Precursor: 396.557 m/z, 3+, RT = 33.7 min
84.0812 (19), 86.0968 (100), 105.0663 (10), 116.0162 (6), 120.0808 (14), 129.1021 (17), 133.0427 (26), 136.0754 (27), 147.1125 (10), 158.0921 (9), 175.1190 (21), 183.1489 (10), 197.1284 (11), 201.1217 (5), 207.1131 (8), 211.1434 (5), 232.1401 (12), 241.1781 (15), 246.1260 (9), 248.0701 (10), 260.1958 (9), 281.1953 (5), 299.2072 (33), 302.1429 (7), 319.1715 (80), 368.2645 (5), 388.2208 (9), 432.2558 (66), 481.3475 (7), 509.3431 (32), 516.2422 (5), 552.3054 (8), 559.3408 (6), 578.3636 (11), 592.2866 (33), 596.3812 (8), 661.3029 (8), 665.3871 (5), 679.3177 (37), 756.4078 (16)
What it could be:
  KGIPISC(+57.02)ISGR [99%]
PTMs: carbamidomethylation on C7 | Formula: C50H90N16O15S | Monoisotopic mass: 1186.6492 Da | Bond coverage: 7 of 10 | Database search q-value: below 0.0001 | Protein: Transferrin (A0A7M7QMN1) | Location: 51-61 | Organism: Nasonia vitripennis | Precursor neutral mass: 1186.649 Da
Fragment annotation: 175.1190: y1, 232.1401: y2, 319.1715: y3, 432.2558: y4, 592.2866: y5, 679.3177: y6, 299.2072: b3, 509.3431: b5, 596.3812: b6, 756.4078: b7, 158.0921: y1-17, 302.1429: y3-17, 661.3029: y6-18, 281.1953: b3-18, 578.3636: b6-18, 481.3475: a5, 183.1489: internal IP-28, 201.1217: internal IS, 211.1434: internal IP, 248.0701: internal SC(+57.02), 84.0812: immonium K-17, 86.0968: immonium L/I, 133.0427: immonium C(cam)

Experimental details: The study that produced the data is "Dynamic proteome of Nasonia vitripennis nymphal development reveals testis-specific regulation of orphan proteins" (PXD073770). The biological source of the sample is Nasonia vitripennis. Proteins were proteolysed with trypsin. The peptides were measured on Q Exactive HF.